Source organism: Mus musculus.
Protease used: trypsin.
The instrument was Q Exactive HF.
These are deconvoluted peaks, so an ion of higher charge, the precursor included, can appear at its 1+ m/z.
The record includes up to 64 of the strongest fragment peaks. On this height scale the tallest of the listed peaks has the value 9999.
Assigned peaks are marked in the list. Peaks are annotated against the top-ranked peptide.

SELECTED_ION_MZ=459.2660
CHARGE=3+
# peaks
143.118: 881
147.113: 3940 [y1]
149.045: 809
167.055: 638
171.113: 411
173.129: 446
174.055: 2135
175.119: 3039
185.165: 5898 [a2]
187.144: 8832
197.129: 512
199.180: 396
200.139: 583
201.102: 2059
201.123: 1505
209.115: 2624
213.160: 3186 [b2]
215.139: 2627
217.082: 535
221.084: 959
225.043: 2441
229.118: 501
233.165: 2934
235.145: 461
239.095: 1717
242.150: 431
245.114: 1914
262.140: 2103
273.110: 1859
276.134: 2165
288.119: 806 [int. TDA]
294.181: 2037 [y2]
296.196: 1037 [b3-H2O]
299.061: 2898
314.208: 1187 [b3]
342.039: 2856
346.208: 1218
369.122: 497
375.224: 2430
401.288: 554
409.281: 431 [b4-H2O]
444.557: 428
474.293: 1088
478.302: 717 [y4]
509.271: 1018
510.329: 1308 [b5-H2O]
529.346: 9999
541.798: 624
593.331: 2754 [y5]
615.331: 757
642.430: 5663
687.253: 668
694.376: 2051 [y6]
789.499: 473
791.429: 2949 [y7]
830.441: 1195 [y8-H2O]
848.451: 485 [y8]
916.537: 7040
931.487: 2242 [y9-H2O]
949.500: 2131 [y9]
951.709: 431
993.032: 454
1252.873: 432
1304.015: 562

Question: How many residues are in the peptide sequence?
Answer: Residues: 13.

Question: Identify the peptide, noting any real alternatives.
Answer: IVTITGPTDAIFK - 99%

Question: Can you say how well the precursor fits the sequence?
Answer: With a calculated m/z of 459.2659, the error comes to +0.2 ppm.

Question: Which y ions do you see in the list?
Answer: y1, y2, y4, y5, y6, y7, y8 and y9.

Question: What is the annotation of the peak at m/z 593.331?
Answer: That peak, m/z 593.331, is y5: the last 5 residues (DAIFK), charge 1+.